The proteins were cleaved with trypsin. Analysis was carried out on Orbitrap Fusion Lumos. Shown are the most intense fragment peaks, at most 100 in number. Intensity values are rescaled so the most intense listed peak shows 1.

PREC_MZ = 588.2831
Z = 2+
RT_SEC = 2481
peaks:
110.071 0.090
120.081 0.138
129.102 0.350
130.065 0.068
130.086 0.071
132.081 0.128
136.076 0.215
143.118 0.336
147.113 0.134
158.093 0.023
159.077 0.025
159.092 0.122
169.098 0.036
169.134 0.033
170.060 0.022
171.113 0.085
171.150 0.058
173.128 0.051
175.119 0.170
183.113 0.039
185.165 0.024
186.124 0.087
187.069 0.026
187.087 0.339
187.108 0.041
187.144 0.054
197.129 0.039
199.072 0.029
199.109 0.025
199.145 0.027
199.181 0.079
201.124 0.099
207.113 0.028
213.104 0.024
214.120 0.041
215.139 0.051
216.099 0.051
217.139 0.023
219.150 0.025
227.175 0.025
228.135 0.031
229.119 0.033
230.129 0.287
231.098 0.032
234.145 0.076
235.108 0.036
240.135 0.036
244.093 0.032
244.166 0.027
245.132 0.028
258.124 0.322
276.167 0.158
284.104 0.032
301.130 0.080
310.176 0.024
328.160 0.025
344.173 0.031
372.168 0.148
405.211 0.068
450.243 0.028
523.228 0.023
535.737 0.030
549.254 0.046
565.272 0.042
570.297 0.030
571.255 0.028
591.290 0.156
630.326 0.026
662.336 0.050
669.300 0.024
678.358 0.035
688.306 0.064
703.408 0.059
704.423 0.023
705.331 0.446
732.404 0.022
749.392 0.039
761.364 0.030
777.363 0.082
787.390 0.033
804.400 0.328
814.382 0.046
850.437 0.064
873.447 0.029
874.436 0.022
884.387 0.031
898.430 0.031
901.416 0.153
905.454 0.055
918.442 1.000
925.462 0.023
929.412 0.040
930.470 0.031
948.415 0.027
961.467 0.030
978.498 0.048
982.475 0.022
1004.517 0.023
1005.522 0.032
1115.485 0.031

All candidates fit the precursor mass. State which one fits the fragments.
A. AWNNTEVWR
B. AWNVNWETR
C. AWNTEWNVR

B, AWNVNWETR.

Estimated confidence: high
Labelled peaks:
175.119 y1
276.167 y2
405.211 y3
591.290 y4
705.331 y5
804.400 y6
918.442 y7
258.124 b2
372.168 b3
158.093 y1-NH3
688.306 y5-NH3
901.416 y7-NH3
230.129 a2
344.173 a3
186.124 int NV-CO
214.120 int NV
231.098 int ET
301.130 int WN
328.160 int NVN
159.092 imm W